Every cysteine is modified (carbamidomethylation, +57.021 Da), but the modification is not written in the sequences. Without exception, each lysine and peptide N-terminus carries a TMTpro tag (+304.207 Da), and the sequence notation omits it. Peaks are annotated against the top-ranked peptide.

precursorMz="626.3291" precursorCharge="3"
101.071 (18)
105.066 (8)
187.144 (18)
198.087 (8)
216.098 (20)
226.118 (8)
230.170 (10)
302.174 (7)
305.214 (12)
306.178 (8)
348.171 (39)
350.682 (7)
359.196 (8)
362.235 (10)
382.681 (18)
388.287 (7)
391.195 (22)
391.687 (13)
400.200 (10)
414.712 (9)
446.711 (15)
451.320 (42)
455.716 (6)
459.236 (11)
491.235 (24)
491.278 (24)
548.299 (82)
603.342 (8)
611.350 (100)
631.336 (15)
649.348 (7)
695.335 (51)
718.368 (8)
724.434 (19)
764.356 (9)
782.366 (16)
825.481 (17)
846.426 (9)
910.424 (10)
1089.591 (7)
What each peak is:
m/z 611.350: y2+
m/z 548.299: b3+
m/z 695.335: b4+
m/z 451.320: y1+
m/z 491.278: b2+
m/z 216.098: int. SQ
m/z 724.434: y3+
m/z 101.071: imm(Q)
m/z 825.481: y4+
m/z 782.366: b5+
m/z 631.336: b4-CH4SO+
m/z 305.214: cleaved tag
m/z 362.235: b1+
m/z 910.424: b6+
m/z 846.426: b6-CH4SO+
m/z 764.356: b5-H2O+
m/z 198.087: int. SQ-H2O
m/z 306.178: y2++
m/z 718.368: b5-CH4SO+
ID: GEGM(+15.99)SQAATICK (99%)
PTMs: oxidation on M4; Chemical formula: C65[13C]14H135N17[15N]4O26S2; Calculated mass: 1875.9680 Da; Mass error: -1.3 ppm; Share of listed intensity explained: 65%; Source protein: Fumarylacetoacetase (FAH, P16930); Residues: 305-316; Measured neutral mass: 1875.965 Da; Order not fixed by the main ion series: none

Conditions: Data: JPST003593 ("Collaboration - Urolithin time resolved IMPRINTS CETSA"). The specimen is from Homo sapiens. Conditions of this sample: strain: HEK293; material: cells; fraction: 8. Proteolytic enzyme: trypsin. Instrument: Q Exactive (fragmentation by HCD).